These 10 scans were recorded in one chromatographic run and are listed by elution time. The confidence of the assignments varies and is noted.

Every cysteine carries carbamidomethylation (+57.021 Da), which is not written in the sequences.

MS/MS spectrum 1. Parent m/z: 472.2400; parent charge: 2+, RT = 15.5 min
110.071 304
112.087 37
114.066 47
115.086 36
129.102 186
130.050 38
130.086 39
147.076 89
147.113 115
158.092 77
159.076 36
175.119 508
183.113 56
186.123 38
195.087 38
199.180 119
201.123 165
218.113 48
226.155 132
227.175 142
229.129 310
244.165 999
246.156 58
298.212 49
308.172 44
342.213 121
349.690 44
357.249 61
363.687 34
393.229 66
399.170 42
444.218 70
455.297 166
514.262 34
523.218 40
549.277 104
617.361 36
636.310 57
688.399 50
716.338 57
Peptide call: LGHSPPHAQ
Confidence in the match: about even, 60%
Interpreted peaks:
- imm H, 110.071
- y1-NH3, 130.050
- y1, 147.076
- y2, 218.113
- b3, 308.172
- b7^2+, 363.687
- y5, 549.277
- y6, 636.310

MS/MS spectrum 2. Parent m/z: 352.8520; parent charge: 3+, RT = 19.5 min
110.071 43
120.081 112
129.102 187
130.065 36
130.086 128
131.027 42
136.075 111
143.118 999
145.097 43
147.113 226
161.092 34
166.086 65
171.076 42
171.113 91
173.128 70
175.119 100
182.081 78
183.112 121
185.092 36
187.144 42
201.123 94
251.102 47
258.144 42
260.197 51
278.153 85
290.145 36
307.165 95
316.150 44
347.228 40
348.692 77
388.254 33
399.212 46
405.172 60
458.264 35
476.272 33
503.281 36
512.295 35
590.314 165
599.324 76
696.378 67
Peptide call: ATTSPSLSHR
Confidence in the match: highly likely, 85%
Modifications: none
Intensity explained: 13%
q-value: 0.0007
Interpreted peaks:
- imm H, 110.071
- a2, 145.097
- y1, 175.119
- y6^2+, 348.692
- y3, 399.212
- y4, 512.295
- y5, 599.324
- y6, 696.378

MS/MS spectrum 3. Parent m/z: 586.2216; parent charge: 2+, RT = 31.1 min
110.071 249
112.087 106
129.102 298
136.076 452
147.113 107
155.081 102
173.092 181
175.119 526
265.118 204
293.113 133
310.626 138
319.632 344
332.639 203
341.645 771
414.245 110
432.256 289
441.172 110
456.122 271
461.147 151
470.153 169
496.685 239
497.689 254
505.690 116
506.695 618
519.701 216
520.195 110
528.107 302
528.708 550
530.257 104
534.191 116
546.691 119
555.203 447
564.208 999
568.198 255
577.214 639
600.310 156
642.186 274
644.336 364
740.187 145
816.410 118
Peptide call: DMQDPDTGVR + a calcium ion in place of two protons (+37.947 Da) (site open)
Confidence in the match: about even, 40%
Interpreted peaks:
- imm R-NH3, 112.087
- y1, 175.119
- y4-H2O, 414.245
- y4, 432.256
- b4, 528.107
- y5-NH3, 530.257
- precursor-H2O^2+, 577.214
- y6, 644.336
- b6, 740.187

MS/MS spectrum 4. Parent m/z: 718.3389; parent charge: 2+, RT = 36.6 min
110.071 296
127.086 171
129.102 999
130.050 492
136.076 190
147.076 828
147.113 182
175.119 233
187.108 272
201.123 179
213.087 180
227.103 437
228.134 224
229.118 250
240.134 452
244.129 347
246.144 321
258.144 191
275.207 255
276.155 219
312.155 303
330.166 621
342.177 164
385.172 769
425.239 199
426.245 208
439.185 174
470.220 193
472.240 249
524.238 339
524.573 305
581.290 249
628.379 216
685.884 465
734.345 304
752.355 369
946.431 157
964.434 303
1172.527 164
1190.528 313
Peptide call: EKEDLHPDPEVQ
Confidence in the match: highly likely, 90%
Modifications: none
Intensity explained: 38%
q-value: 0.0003
Interpreted peaks:
- imm H, 110.071
- y1-NH3, 130.050
- y1, 147.076
- y2-H2O, 228.134
- y2-NH3, 229.118
- b2-H2O, 240.134
- y2, 246.144
- b2, 258.144
- y4, 472.240
- b6-H2O, 734.345
- b6, 752.355
- b8-H2O, 946.431
- b8, 964.434
- b10-H2O, 1172.527
- b10, 1190.528

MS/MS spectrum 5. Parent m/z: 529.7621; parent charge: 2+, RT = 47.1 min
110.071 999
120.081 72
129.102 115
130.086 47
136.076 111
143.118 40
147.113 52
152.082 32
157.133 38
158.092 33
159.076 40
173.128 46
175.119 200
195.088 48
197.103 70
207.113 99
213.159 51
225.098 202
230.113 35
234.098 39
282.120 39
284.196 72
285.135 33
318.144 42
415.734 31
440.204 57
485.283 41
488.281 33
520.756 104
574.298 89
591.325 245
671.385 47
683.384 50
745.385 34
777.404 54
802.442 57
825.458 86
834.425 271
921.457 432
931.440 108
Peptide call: HSGWPGYVR
Confidence in the match: almost certain, 99%
Modifications: none
Intensity explained: 67%
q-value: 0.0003
Interpreted peaks:
- imm H, 110.071
- imm Y, 136.076
- y1-NH3, 158.092
- y1, 175.119
- a2, 197.103
- b2, 225.098
- b3, 282.120
- int. PGY, 318.144
- precursor-H2O^2+, 520.756
- y5-NH3, 574.298
- y5, 591.325
- y6, 777.404
- y7, 834.425
- y8, 921.457

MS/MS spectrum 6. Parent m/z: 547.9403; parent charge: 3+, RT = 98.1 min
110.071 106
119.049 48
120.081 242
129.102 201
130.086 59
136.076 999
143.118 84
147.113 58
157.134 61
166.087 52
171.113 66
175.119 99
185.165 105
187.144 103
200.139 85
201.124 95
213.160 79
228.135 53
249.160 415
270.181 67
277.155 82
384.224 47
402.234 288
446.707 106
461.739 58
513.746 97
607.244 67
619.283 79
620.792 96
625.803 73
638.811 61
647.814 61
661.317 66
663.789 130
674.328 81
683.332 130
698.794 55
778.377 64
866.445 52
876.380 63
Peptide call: YIAPTILTDVDPGTK with a calcium ion in place of two protons (+37.947 Da); the site is not settled
Confidence in the match: about even, 40%
Interpreted peaks:
- y1-H2O, 129.102
- y1-NH3, 130.086
- imm Y, 136.076
- y1, 147.113
- a2, 249.160
- b2, 277.155
- y4-H2O, 384.224
- y4, 402.234
- y12-H2O^2+, 638.811
- y12^2+, 647.814
- y13-H2O^2+, 674.328
- y13^2+, 683.332

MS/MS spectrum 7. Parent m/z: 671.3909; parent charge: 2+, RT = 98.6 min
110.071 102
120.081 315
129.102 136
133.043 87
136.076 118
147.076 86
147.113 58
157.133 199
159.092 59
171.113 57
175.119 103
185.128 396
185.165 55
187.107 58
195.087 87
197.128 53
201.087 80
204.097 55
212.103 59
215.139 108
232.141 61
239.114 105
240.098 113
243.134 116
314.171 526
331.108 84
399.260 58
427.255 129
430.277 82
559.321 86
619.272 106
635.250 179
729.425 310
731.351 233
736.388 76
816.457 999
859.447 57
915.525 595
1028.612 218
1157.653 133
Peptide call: LAELVSGLEVVGR
Confidence in the match: almost certain, 99%
Modifications: none
Intensity explained: 66%
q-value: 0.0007
Interpreted peaks:
- a2, 157.133
- int. GL, 171.113
- y1, 175.119
- b2, 185.128
- int. VS, 187.107
- int. AE, 201.087
- int. EL-CO, 215.139
- y2, 232.141
- int. EL, 243.134
- b3, 314.171
- a4, 399.260
- b4, 427.255
- y4, 430.277
- y5, 559.321
- y7, 729.425
- y8, 816.457
- y9, 915.525
- y10, 1028.612
- y11, 1157.653

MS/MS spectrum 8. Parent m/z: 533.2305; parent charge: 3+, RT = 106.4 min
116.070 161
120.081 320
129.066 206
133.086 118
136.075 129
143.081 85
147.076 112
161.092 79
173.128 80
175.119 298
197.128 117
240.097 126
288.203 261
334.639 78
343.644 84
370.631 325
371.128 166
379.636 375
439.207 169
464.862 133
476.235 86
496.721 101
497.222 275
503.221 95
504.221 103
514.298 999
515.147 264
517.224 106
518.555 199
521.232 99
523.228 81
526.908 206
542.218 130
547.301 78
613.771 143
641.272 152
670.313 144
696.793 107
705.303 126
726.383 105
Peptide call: STQFEYAWCLVR + a calcium ion in place of two protons (+37.947 Da) (site open)
Confidence in the match: about even, 40%
Interpreted peaks:
- imm F, 120.081
- imm Y, 136.075
- a2, 161.092
- y1, 175.119
- y11^3+, 504.221
- y4, 547.301
- y9^2+, 641.272
- y10-NH3^2+, 696.793
- y10^2+, 705.303

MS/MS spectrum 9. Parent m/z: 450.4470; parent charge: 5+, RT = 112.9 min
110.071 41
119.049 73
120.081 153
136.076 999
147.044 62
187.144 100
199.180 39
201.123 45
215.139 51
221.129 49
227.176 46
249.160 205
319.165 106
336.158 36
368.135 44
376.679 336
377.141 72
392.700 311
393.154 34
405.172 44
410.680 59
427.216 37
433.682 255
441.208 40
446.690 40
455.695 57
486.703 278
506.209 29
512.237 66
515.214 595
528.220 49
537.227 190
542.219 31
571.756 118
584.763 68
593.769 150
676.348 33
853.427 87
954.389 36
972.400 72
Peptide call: not identified

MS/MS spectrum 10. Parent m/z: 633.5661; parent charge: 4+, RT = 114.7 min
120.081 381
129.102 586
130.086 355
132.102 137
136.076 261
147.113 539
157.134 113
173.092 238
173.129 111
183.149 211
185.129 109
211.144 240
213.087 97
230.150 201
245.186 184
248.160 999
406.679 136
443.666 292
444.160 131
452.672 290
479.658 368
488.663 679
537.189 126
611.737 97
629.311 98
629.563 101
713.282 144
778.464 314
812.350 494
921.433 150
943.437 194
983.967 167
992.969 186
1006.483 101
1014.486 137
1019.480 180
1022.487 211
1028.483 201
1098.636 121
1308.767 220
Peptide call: EATESFASDPILYRPVAVALDTK + a potassium ion in place of a proton (+37.956 Da) (site open)
Confidence in the match: about even, 40%
Interpreted peaks:
- imm F, 120.081
- y1-H2O, 129.102
- y1-NH3, 130.086
- imm Y, 136.076
- y1, 147.113
- int. AL-CO, 157.134
- a2, 173.092
- int. PI-CO, 183.149
- int. AL, 185.129
- int. PI, 211.144
- int. DP, 213.087
- y2-H2O, 230.150
- y2, 248.160
- precursor-NH3^4+, 629.311
- precursor-NH3^4+ isotope, 629.563
- y14^2+, 778.464
- b17^2+, 943.437
- b18-H2O^2+, 983.967
- b18^2+, 992.969
- b19-H2O^2+, 1019.480
- b19^2+, 1028.483

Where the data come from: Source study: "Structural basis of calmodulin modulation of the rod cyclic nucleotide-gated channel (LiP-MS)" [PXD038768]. Biological source: Bos taurus. Sample details: material: rod outer segment membranes. The proteins underwent trypsin digestion. The mass spectrometer used was Orbitrap Exploris 480, with HCD as the fragmentation method.